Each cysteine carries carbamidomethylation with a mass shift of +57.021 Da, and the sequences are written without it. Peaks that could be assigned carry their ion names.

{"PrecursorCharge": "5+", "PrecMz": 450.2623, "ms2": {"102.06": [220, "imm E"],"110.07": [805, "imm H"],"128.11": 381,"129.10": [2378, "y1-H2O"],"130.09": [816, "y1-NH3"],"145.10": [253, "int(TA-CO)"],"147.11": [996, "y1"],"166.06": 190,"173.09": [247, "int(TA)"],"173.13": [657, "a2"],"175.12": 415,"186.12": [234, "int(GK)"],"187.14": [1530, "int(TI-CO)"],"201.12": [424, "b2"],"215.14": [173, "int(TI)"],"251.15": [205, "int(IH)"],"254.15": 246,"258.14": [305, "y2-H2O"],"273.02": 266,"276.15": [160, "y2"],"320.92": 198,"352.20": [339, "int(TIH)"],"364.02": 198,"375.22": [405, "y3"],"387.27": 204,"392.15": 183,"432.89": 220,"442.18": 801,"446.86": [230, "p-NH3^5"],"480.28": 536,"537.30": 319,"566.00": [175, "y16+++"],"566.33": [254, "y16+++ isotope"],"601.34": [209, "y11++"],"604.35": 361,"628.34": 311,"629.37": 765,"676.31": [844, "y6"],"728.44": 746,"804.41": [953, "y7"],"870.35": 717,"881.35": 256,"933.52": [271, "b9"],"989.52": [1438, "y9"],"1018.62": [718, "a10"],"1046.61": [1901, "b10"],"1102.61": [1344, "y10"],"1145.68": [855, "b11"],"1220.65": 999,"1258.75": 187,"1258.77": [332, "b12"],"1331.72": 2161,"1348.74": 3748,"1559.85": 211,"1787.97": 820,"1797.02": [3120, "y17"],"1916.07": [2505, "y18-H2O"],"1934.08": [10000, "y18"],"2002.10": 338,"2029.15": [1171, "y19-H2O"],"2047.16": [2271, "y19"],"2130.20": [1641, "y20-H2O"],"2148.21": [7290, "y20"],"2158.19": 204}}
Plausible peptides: {"VTIHTARPGIVIGKKGEDVEK": "high, 99%"}
Calculated monoisotopic mass: 2246.2747 Da | Explained intensity: 75% | Bond coverage: 14 of 20 | Taxon: Escherichia coli | Measured neutral mass: 2246.275 Da | Stretches of unproven order: A6-G9, G13-K14, G16-D18

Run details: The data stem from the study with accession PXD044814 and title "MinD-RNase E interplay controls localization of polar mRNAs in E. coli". Biological source: Escherichia coli. Sample conditions: strain: chi1488 (minicell-producing); material: minicells (cell poles); extract: anti-GFP pull-down of MS2-GFP-bound RNA, on-bead tryptic digest. Enzyme: trypsin. For these measurements the instrument was Q Exactive Plus. Note that fragments of known charge are reported as if singly charged.